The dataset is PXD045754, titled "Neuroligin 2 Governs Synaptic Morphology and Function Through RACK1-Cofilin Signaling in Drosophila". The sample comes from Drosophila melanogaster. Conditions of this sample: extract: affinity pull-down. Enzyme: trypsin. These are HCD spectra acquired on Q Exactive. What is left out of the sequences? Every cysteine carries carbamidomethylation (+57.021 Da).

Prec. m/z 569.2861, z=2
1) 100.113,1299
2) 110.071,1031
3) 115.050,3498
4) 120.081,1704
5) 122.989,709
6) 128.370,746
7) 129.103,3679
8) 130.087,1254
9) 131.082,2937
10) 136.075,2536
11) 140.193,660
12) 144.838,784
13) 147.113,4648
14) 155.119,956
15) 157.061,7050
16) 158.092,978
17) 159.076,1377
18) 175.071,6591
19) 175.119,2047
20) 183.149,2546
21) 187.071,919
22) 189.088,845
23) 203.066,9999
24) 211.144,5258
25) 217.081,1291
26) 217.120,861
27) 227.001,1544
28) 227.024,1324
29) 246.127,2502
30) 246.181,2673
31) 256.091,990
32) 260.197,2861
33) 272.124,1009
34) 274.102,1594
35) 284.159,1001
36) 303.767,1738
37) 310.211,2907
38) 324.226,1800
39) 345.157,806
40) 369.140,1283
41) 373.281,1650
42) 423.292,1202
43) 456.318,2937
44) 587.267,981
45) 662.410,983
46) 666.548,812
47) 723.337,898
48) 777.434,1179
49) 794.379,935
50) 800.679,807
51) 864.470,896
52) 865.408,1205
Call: SDASDTSTLIK (prob. 99%)
PTMs: none
Monoisotopic mass: 1136.5561 Da
Explained intensity: 37%
Bond coverage: 7 of 10
From protein: Bent, isoform F (bt, D1YSG0)
Residues: 7918-7928
Protein's organism: Drosophila melanogaster
Neutral mass: 1136.558 Da
Explained peaks:
129.103  y1-H2O+
130.087  y1-NH3+
147.113  y1+
175.071  a2+
203.066  b2+
256.091  b3-H2O+
260.197  y2+
274.102  b3+
373.281  y3+
456.318  y4-H2O+
662.410  y6+
777.434  y7+
864.470  y8+